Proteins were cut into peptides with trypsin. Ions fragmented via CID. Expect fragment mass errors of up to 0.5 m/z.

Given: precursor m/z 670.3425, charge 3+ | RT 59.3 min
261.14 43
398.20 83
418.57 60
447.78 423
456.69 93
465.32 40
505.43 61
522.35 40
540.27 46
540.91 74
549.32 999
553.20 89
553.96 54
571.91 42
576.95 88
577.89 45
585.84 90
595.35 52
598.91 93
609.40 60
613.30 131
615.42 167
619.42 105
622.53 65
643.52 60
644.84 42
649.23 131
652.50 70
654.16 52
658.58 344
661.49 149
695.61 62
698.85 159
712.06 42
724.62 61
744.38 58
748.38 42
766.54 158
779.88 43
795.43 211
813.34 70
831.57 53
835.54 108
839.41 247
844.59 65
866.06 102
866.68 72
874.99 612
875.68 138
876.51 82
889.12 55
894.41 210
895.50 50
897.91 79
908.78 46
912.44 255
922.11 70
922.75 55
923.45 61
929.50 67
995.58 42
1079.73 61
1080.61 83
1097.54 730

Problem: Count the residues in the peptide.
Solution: Number of residues: 18.

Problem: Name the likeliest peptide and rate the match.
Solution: TINNAVVTVPAYFNDSQR
Certainty: very high

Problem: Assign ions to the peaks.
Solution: 549.32 (y9++); 1097.54 (y9); 447.78 (b9-H2O++); 912.44 (b9 or y7-NH3); 795.43 (b8-H2O); 698.85 (y12++); 766.54 (y6); 649.23 (y11++); 613.30 (b6); 619.42 (y5); 456.69 (b9++); 598.91 (y10++); 1080.61 (b11); 897.91 (y16++); 813.34 (b8); 929.50 (y7); 622.53 (b12++); 595.35 (b6-H2O)

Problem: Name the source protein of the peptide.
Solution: 71kDa heat shock connate protein (hsp70, Q9XZJ2), residues 140 to 157 (not unique: other genes encoding it, 2).

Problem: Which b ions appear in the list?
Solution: b6, b8, b9, b11 and b12.

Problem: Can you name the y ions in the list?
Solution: y5, y6, y7, y9, y10, y11, y12 and y16.

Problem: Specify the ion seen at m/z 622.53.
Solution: m/z 622.53 is assigned as b12++, that is, the first 12 residues (TINNAVVTVPAY), charge 2+.